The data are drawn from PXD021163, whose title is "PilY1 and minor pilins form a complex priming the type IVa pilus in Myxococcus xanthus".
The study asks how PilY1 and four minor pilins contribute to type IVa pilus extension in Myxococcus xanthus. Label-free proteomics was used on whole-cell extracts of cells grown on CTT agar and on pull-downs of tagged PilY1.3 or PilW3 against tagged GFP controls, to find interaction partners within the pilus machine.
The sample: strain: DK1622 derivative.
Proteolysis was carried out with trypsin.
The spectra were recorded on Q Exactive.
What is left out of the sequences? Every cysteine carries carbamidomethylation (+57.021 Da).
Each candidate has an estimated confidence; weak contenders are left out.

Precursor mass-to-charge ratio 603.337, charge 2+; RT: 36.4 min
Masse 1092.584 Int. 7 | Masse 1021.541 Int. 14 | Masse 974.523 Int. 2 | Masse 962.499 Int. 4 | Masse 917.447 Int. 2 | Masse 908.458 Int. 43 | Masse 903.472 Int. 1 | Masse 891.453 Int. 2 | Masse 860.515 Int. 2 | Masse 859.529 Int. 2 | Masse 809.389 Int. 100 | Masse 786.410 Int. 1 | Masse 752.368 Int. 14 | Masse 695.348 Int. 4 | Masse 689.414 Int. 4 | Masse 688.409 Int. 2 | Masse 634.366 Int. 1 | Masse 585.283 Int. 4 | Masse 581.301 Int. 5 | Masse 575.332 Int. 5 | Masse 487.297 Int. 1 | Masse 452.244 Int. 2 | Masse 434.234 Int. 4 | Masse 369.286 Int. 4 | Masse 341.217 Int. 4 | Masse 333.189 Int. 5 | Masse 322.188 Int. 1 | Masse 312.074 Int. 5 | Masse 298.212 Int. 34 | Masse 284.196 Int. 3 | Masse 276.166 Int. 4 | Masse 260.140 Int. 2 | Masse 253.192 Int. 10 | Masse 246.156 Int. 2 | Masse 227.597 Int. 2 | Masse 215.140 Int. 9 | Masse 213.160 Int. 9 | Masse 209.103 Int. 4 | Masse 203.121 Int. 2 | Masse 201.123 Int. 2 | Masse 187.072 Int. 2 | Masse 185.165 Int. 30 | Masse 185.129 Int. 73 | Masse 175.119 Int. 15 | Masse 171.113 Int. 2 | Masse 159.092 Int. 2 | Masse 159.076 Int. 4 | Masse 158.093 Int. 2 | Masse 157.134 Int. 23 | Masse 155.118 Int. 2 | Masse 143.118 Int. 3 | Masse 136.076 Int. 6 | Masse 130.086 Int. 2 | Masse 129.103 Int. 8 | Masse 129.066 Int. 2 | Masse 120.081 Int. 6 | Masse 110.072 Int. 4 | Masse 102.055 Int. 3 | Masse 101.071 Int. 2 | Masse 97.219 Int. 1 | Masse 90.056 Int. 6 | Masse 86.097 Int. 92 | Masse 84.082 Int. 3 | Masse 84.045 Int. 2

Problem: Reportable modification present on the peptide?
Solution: No, nothing to report.

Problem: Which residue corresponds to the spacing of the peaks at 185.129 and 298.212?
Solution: Between the peaks lies a gap of 113.083, matching leucine or isoleucine (L/I), for which the residue mass is 113.084.

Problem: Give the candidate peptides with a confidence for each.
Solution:
* IALVGGNFTSAR, probability 0.99

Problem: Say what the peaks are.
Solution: 86.10 (imm L/I); 120.08 (imm F); 157.13 (a2); 158.09 (y1-NH3); 159.08 (int. SA); 175.12 (y1); 185.13 (b2); 185.17 (int. LV-CO); 213.16 (int. LV); 246.16 (y2); 284.20 (int. ALV); 298.21 (b3); 333.19 (y3); 341.22 (int. ALVG); 434.23 (y4); 581.30 (y5); 695.35 (y6); 752.37 (y7); 809.39 (y8); 908.46 (y9); 1021.54 (y10); 1092.58 (y11)

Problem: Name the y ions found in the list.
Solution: y1, y2, y3, y4, y5, y6, y7, y8, y9, y10 and y11.